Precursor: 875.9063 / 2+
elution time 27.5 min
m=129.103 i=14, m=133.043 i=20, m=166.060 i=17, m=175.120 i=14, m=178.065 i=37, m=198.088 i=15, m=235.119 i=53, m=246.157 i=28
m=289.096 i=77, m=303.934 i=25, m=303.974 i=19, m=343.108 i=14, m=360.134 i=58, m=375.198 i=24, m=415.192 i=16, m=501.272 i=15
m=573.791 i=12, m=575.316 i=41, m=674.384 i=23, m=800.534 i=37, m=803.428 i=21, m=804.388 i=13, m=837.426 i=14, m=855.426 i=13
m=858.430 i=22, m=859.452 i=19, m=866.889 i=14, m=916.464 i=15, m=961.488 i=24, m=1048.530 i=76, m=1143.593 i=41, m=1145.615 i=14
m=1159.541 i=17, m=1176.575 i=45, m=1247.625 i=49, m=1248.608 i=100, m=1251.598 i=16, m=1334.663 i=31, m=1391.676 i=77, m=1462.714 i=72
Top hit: C(cam)QAGSAQSSAEVTVEAR
Match probability: 99%
Mods: carbamidomethylation on C1; Formula: C68H115N23O29S; Theoretical neutral mass: 1749.7952 Da; Share of listed intensity explained: 55%; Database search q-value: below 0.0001; From protein: Obscurin (Obscn, A2AAJ9); Organism: Mus musculus; Precursor neutral mass: 1749.798 Da
Fragment assignments: 133.043 a1+, 175.120 y1+, 246.157 y2+, 289.096 b2+, 343.108 b3-NH3+, 360.134 b3+, 375.198 y3+, 575.316 y5+, 674.384 y6+, 803.428 y7+, 961.488 y9+, 1048.530 y10+, 1176.575 y11+, 1247.625 y12+, 1334.663 y13+, 1391.676 y14+, 1462.714 y15+

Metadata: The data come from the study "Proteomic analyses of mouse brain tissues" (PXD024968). The biological material was derived from Mus musculus. Proteins were cut into peptides with trypsin. MS/MS on Q Exactive HF, fragmentation by HCD.